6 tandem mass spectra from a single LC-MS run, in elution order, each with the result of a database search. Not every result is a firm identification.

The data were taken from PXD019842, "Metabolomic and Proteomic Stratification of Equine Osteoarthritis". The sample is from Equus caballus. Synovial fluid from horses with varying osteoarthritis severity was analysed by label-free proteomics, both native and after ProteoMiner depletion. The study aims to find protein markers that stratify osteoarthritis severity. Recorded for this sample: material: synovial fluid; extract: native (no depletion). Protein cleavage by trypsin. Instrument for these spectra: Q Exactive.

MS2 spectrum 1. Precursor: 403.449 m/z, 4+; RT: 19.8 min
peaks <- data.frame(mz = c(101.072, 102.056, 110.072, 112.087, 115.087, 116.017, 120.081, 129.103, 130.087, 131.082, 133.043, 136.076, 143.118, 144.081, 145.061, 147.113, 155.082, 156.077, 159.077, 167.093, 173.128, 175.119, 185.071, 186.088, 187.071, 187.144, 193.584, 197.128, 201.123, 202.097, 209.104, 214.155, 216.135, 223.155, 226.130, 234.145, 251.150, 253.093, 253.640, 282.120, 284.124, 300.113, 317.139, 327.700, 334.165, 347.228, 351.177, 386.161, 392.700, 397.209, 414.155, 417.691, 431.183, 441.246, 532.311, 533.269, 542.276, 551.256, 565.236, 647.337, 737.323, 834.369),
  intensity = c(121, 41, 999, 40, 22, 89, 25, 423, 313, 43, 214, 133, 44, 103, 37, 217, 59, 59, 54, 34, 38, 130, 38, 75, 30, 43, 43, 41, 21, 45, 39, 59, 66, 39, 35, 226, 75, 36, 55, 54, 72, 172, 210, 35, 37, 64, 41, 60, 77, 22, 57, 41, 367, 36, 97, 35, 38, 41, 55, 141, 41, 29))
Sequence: C[Carbamidomethyl]RNPGELHN[Deamidated]GQISK, probability 98%
Monoisotopic mass: 1609.7631 Da | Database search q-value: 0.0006
Ions assigned: [(101.07, "immonium Q"), (102.06, "immonium E"), (110.07, "immonium H"), (112.09, "immonium R-NH3"), (129.10, "y1-H2O"), (130.09, "y1-NH3"), (133.04, "a1"), (147.11, "y1"), (155.08, "int. PG"), (159.08, "int. GE-CO"), (173.13, "int. IS-CO"), (186.09, "int. GQ"), (187.07, "int. GE"), (201.12, "int. IS"), (216.14, "y2-H2O"), (223.16, "int. LH-CO"), (234.15, "y2"), (251.15, "int. LH"), (253.09, "int. HN[Deamidated]"), (284.12, "b5-H2O++"), (300.11, "b2-NH3"), (317.14, "b2"), (347.23, "y3"), (392.70, "y7++"), (397.21, "int. PGEL"), (414.16, "b3-NH3"), (431.18, "b3"), (532.31, "y5"), (533.27, "y10-H2O++"), (542.28, "y10++"), (647.34, "y6")]

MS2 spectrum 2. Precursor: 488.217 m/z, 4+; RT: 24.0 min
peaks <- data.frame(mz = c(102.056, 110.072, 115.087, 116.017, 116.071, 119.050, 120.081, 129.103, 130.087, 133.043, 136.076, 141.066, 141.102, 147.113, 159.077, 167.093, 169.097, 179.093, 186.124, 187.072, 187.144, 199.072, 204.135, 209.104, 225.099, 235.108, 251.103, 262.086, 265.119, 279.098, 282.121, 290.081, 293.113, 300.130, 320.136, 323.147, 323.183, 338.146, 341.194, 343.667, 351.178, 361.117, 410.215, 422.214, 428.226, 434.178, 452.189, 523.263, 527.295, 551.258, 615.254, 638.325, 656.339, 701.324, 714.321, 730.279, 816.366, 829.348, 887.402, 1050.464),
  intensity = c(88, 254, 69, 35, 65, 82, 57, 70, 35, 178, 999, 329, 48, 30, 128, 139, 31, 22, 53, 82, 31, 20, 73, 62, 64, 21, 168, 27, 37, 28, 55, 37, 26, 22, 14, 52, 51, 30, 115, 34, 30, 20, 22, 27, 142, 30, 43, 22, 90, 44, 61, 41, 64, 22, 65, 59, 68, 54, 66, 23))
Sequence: ADYEAHNVYAC[Carbamidomethyl]EVSH[Carbamidomethyl]K, probability 75%
Ions assigned: [(102.06, "immonium E"), (110.07, "immonium H"), (129.10, "y1-H2O"), (130.09, "y1-NH3"), (133.04, "immonium C(cam)"), (136.08, "immonium Y"), (147.11, "y1"), (159.08, "a2"), (187.07, "b2"), (209.10, "int. AH"), (235.11, "int. YA"), (251.10, "int. DY-CO"), (262.09, "int. C[Carbamidomethyl]E-CO"), (265.12, "int. YE-CO"), (279.10, "int. DY"), (282.12, "int. SH[Carbamidomethyl]"), (290.08, "int. C[Carbamidomethyl]E"), (293.11, "int. YE"), (320.14, "int. EAH-H2O"), (323.15, "int. AHN"), (323.18, "y2-H2O"), (338.15, "int. EAH"), (341.19, "y2"), (351.18, "int. HNV"), (361.12, "int. AC[Carbamidomethyl]E"), (410.22, "y3-H2O"), (422.21, "int. AHNV"), (428.23, "y3"), (452.19, "int. EAHN"), (527.30, "y4"), (638.33, "y5-H2O"), (656.34, "y5"), (816.37, "y6"), (887.40, "y7"), (1050.46, "y8")]

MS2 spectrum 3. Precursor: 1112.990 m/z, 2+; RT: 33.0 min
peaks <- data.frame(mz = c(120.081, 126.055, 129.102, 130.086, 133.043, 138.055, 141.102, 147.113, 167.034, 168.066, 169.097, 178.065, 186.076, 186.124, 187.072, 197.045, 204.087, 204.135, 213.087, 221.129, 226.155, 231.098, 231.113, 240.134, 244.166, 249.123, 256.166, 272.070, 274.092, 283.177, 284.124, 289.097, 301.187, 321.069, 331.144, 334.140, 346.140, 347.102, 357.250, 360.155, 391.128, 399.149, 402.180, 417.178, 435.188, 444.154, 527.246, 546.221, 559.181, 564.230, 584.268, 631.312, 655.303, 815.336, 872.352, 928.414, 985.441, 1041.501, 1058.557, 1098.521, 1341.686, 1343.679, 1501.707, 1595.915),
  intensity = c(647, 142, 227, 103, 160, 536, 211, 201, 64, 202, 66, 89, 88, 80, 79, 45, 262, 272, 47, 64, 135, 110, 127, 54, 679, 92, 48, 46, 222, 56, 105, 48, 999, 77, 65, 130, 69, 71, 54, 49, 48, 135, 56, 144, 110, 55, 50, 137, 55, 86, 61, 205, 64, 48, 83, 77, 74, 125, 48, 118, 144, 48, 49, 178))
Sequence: ADFTEC[Carbamidomethyl]C[Carbamidomethyl]PADDK[Carbamidomethyl]AGC[Carbamidomethyl]LIPK, probability 45%; alternatively ADFTEC[Carbamidomethyl]C[Carbamidomethyl]PADD[Carbamidomethyl]KAGC[Carbamidomethyl]LIPK, probability 25%
Ions assigned (first sequence): [(120.08, "immonium F"), (129.10, "y1-H2O"), (130.09, "y1-NH3"), (133.04, "immonium C(cam)"), (147.11, "y1"), (187.07, "b2"), (226.16, "y2-H2O"), (244.17, "y2"), (284.12, "int. PAD"), (289.10, "int. AGC[Carbamidomethyl]"), (331.14, "int. GC[Carbamidomethyl]L"), (334.14, "b3"), (357.25, "y3"), (391.13, "int. TEC[Carbamidomethyl]"), (399.15, "int. PADD"), (402.18, "int. AGC[Carbamidomethyl]L"), (417.18, "b4-H2O"), (435.19, "b4"), (444.15, "int. C[Carbamidomethyl]PAD"), (546.22, "b5-H2O"), (564.23, "b5"), (584.27, "int. PADDK[Carbamidomethyl]"), (655.30, "int. PADDK[Carbamidomethyl]A"), (1058.56, "y9"), (1341.69, "y12"), (1501.71, "y13")]

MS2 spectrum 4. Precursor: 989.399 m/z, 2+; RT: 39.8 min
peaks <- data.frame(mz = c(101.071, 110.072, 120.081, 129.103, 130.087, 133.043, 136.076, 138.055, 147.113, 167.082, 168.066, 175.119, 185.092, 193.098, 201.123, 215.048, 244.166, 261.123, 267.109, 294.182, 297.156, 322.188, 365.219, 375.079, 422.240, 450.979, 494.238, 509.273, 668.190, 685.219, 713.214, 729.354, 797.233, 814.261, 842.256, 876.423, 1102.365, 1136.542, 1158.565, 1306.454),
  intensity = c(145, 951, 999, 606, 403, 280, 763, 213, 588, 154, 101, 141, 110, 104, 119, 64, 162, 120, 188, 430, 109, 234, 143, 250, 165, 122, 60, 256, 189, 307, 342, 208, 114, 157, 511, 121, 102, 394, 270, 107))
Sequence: C[Pyro-carbamidomethyl]AC[Carbamidomethyl]SNHEPYFGYSGAFK, probability 75%
Ions assigned: [(110.07, "immonium H"), (120.08, "immonium F"), (129.10, "y1-H2O"), (130.09, "y1-NH3"), (133.04, "immonium C(cam)"), (136.08, "immonium Y"), (147.11, "y1"), (215.05, "b2"), (261.12, "int. PY"), (267.11, "int. HE"), (294.18, "y2"), (365.22, "y3"), (375.08, "b3"), (422.24, "y4"), (509.27, "y5"), (685.22, "a6"), (713.21, "b6"), (729.35, "y7"), (814.26, "a7"), (842.26, "b7"), (876.42, "y8"), (1102.37, "b9"), (1136.54, "y10"), (1306.45, "b11")]

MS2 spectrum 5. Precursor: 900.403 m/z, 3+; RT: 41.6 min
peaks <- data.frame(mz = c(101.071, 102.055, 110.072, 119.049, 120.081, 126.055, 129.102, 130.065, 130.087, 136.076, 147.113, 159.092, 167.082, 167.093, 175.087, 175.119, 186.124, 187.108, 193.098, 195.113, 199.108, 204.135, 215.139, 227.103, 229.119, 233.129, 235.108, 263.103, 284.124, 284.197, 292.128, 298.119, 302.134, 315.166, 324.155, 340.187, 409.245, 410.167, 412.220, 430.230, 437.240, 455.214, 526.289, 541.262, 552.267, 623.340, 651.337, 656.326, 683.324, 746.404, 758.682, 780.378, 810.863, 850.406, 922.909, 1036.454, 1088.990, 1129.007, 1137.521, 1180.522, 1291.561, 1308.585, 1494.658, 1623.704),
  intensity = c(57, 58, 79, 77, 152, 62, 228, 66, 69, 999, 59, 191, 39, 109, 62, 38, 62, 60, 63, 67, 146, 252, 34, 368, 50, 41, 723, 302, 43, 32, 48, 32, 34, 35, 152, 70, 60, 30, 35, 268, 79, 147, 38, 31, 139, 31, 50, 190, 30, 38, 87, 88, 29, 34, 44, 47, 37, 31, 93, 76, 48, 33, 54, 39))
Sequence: DFYPPEIDVEWQSNEH[Carbamidomethyl]PEPEGK, probability 75%
Ions assigned: [(101.07, "immonium Q"), (102.06, "immonium E"), (110.07, "immonium H"), (120.08, "immonium F"), (129.10, "y1-H2O"), (130.09, "y1-NH3"), (136.08, "immonium Y"), (147.11, "y1"), (159.09, "immonium W"), (167.09, "y3++"), (186.12, "y2-H2O"), (187.11, "y2-NH3"), (195.11, "int. PP"), (199.11, "int. PE-CO"), (204.14, "y2"), (227.10, "int. PE"), (229.12, "int. ID"), (235.11, "a2"), (263.10, "b2"), (284.12, "int. PEG"), (315.17, "y3-H2O"), (324.16, "int. PPE"), (340.19, "int. PEI"), (412.22, "y4-H2O"), (430.23, "y4"), (437.24, "int. PPEI"), (455.21, "int. PEID"), (541.26, "y5-H2O"), (552.27, "int. PPEID"), (651.34, "int. PPEIDV"), (656.33, "y6"), (683.32, "int. PEIDVE"), (758.68, "y19+++"), (850.41, "y7"), (1088.99, "y18++"), (1129.01, "y19-NH3++"), (1137.52, "y19++"), (1180.52, "y10"), (1291.56, "y11-NH3"), (1308.59, "y11"), (1494.66, "y12"), (1623.70, "y13")]

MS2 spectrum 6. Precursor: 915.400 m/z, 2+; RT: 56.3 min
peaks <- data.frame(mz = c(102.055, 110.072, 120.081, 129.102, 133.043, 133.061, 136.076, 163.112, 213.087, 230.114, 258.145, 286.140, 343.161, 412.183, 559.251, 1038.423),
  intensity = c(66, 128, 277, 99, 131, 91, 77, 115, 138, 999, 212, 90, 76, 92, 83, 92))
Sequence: [Carbamidomethyl]-DLGSFSENMVVFGC[Carbamidomethyl]PN, probability 35%
Ions assigned: [(102.06, "immonium E"), (120.08, "immonium F"), (133.04, "immonium C(cam)"), (133.06, "y1"), (213.09, "y2-NH3"), (230.11, "y2"), (258.15, "a2"), (286.14, "b2"), (343.16, "b3"), (412.18, "b4-H2O"), (559.25, "b5-H2O"), (1038.42, "b9")]